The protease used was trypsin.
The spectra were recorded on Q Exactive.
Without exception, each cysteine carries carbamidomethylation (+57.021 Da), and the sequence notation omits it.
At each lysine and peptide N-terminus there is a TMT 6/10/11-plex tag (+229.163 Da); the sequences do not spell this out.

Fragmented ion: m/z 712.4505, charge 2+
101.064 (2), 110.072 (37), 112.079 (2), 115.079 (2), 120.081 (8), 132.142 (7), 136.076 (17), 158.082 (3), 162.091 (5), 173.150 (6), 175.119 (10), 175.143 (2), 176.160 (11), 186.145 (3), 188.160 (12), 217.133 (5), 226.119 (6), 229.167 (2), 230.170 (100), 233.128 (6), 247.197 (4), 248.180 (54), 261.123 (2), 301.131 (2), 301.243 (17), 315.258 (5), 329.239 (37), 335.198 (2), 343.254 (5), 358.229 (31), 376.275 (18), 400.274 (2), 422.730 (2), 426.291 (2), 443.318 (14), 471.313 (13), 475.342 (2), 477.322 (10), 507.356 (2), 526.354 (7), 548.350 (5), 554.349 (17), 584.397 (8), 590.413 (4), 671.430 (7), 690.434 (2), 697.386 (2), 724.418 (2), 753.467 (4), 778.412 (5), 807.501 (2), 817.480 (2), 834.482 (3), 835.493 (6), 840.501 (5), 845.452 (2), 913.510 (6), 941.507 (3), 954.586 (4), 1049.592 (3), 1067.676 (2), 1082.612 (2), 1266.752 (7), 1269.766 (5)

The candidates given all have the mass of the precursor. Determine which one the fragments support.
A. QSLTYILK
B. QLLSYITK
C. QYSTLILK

Best fit: B
In terms of matched b and y ions, the counts are 2 for A, 9 for B and 2 for C.

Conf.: 99%
Explained peaks: Y immonium at 136.076, cleaved tag at 230.170, b1 at 358.229, y1 at 376.275, a2 at 443.318, b2 at 471.313, y2 at 477.322, b3 at 584.397, y3 at 590.413, b4 at 671.430, y4 at 753.467, y5 at 840.501